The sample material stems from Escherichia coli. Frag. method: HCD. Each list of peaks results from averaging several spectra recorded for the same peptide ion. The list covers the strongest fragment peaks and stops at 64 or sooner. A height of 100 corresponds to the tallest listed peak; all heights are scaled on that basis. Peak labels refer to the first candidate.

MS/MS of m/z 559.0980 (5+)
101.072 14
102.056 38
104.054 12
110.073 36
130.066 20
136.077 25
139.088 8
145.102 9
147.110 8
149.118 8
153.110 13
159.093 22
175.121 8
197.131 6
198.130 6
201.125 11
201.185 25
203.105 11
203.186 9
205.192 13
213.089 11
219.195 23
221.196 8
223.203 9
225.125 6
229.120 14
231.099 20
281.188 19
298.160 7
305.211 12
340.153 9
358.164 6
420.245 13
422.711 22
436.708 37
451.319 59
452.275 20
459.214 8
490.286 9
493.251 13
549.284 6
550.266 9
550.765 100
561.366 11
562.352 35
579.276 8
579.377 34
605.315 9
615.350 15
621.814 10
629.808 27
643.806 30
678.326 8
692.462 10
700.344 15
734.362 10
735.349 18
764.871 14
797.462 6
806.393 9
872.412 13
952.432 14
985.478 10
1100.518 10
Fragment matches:
  101.07 imm Q
  102.06 imm E
  110.07 imm H
  159.09 imm W
  201.13 int ID-CO
  203.11 int ET-CO
  213.09 int ET-H2O
  229.12 int ID
  231.10 int ET
  305.21 cleaved tag
  340.15 int ELD-H2O
  358.16 int ELD
  420.25 b1
  436.71 b5++
  451.32 y1
  452.28 y5-NH3++
  459.21 int TELD
  493.25 b6++
  549.28 b2
  550.77 b7++
  561.37 y2-H2O
  562.35 y2-NH3
  579.38 y2
  643.81 b8++
  678.33 b3
  692.46 y3
  700.34 b9++
  735.35 b4
  764.87 b10++
  806.39 b11-H2O++
  872.41 b5
  985.48 b6
  1100.52 b7
Best hit: [+304.2054]-DEEGHIDWLETELDLIQK[+304.2054]
How sure: firm, 99%
Chemical formula: C110[13C]14H195N29[15N]2O41 | Theoretical neutral mass: 2790.4537 Da | Share of listed intensity explained: 64% | Taxon: Escherichia coli